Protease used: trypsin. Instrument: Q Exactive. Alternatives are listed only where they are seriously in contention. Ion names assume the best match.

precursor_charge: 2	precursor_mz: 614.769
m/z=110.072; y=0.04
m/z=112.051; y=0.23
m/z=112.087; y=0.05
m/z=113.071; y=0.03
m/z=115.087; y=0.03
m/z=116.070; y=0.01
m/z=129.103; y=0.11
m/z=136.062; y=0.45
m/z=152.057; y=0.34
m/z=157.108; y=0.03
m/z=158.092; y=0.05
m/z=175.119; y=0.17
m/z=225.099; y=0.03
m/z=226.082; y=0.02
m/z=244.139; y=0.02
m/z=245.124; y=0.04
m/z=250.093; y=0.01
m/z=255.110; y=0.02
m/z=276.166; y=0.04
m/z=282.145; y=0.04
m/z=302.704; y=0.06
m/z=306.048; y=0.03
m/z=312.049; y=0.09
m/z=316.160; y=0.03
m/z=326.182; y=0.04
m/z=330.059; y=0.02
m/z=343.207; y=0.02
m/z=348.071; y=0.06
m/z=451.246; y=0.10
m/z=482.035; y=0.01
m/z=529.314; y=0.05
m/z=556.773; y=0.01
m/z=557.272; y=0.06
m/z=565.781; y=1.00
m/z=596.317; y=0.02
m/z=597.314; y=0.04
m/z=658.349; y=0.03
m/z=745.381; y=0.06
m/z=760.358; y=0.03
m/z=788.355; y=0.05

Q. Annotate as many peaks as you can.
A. {"y(1)": 175.119, "b(8)": 788.355, "y(1)-H2O": 157.108, "y(1)-NH3": 158.092, "y(2)-H3PO4": 244.139, "y(3)-H3PO4": 343.207, "y(5)-H3PO4": 529.314, "y(6)-H3PO4": 658.349, "y(7)-H3PO4": 745.381, "y(8)-H3PO4++": 451.246, "a(8)": 760.358, "p-H3PO4++": 565.781, "immonium R-NH3": 112.087}

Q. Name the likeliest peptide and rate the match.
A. GGDRSESVVS[+79.9663]R
How sure: high
Next best: none close

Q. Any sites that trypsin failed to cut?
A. 1, on the C-terminal side of R4.

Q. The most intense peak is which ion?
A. The peak at m/z 565.781 is p-H3PO4++: the whole peptide after loss of phosphoric acid.

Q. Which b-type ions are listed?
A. b8.